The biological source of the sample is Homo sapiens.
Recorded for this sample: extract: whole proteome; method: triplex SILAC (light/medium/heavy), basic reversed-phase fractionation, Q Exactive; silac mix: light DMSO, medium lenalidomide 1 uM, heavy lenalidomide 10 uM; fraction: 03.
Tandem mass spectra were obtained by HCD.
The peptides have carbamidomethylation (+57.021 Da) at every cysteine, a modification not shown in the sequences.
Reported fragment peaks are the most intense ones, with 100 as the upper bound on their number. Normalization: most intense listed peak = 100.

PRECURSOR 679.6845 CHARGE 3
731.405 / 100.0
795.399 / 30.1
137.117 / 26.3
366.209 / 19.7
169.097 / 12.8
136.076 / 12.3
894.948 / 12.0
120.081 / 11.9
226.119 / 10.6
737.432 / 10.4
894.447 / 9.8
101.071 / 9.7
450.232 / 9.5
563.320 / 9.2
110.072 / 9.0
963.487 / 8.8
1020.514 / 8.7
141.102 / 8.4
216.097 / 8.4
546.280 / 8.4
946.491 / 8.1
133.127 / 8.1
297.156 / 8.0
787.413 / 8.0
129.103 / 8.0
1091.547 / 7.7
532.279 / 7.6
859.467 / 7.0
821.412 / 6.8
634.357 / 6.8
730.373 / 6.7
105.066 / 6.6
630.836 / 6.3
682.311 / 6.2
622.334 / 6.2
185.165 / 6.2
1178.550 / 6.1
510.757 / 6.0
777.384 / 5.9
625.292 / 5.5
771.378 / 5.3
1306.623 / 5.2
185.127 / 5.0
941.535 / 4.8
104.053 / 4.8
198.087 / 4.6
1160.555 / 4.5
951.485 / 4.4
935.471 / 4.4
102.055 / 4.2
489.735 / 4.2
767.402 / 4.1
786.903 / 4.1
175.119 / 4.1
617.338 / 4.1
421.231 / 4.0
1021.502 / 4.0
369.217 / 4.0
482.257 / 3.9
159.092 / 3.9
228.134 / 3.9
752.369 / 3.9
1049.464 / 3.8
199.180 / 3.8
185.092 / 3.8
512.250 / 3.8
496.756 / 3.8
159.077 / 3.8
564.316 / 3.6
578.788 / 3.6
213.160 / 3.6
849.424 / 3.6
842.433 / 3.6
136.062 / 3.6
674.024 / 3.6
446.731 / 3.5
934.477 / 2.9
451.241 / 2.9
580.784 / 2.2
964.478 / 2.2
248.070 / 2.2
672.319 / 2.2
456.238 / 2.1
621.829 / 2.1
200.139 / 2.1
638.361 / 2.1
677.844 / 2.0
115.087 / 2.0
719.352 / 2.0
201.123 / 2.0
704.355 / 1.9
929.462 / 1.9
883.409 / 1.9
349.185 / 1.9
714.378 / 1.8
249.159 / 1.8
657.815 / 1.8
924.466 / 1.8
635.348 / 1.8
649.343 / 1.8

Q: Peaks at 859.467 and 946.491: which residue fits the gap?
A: For a gap of 87.024, the match is serine (S), with residue mass 87.032.

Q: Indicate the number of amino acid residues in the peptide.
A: The peptide is 21 residues long.

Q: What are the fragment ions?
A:
y1+ 175.119
y3+ 349.185
y4+ 450.232
y5+ 563.320
y6+ 634.357
y7+ 731.405
y7++ 366.209
y8+ 859.467
y9+ 946.491
y13++ 621.829
b2+ 159.077
b6+ 625.292
b7+ 682.311
b8+ 795.399
b9++ 446.731
b10+ 963.487
b10++ 482.257
b11+ 1020.514
b11++ 510.757
b12+ 1091.547
b12++ 546.280
b14+ 1306.623
y7-NH3+ 714.378
y8-NH3+ 842.433
y8-H2O++ 421.231
y9-NH3+ 929.462
b8-H2O+ 777.384
b13-H2O+ 1160.555
b13-H2O++ 580.784
a8+ 767.402
internal PA-CO 141.102
internal PA 169.097
internal AL 185.127
internal SQ-H2O 198.087
internal SQ 216.097
internal QP 226.119
internal QPA 297.156
internal PAGASQ 512.250
Imm-Q 101.071
Imm-H 110.072

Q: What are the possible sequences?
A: GTDTHLGLPAGASQPALTSSR (99%)

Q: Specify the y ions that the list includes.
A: y1, y3, y4, y5, y6, y7, y8, y9 and y13.

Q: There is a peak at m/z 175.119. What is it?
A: The m/z 175.119 peak is y1+, meaning the last residue (R), charge 1+.